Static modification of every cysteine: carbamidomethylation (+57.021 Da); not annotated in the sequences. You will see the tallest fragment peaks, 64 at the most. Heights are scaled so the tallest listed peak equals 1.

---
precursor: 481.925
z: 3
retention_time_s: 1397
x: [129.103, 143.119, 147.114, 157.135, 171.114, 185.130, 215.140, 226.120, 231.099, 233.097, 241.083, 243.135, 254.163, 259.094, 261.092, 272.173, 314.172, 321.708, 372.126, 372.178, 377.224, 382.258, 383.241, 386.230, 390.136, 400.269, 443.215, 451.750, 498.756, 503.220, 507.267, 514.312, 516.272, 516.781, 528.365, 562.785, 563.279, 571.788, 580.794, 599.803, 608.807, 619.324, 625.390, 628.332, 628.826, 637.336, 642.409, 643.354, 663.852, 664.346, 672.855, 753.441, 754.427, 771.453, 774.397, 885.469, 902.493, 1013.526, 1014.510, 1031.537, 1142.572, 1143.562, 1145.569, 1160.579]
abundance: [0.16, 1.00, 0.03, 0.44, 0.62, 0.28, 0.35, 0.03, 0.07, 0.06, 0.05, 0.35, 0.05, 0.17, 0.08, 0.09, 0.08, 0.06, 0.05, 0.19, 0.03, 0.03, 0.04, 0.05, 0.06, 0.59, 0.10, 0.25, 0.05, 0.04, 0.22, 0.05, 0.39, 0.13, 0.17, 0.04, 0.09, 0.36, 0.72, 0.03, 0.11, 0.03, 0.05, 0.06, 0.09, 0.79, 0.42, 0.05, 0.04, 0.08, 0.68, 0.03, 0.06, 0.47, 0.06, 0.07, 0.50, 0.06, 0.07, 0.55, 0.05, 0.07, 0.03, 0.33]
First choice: VALEEMENKPRK - 99%
Formula: C61H106N18O20S
Calculated mass: 1442.7551 Da
Share of listed intensity explained: 93%
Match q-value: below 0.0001
Residues whose order the peaks leave open: P10-R11
Ions assigned: y1-H2O = 129.103, a2 = 143.119, y1 = 147.114, AL-CO internal = 157.135, b2 = 171.114, AL internal = 185.130, LE-CO internal = 215.140, EE-CO internal = 231.099, EM-CO internal = 233.097, EE-H2O internal = 241.083, LE internal = 243.135, PR internal = 254.163, EE internal = 259.094, EM internal = 261.092, ALE internal = 314.172, y5++ = 321.708, EEM-H2O internal = 372.126, LEE internal = 372.178, y6-H2O++ = 377.224, y3-H2O = 382.258, y3-NH3 = 383.241, y6++ = 386.230, EEM internal = 390.136, y3 = 400.269, ALEE internal = 443.215, y7++ = 451.750, LEEM internal = 503.220, y8-H2O++ = 507.267, y8++ = 516.272, y4 = 528.365, y9-H2O++ = 571.788, y9++ = 580.794, y10-H2O++ = 628.332, y10-NH3++ = 628.826, y10++ = 637.336, y5 = 642.409, y11-H2O++ = 663.852, y11-NH3++ = 664.346, y11++ = 672.855, y6-H2O = 753.441, y6-NH3 = 754.427, y6 = 771.453, y7-NH3 = 885.469, y7 = 902.493, y8-H2O = 1013.526, y8-NH3 = 1014.510, y8 = 1031.537, y9-H2O = 1142.572, y9-NH3 = 1143.562, y9 = 1160.579

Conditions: Proteins were proteolysed with trypsin. Fragmentation: HCD; instrument: Orbitrap Exploris 480.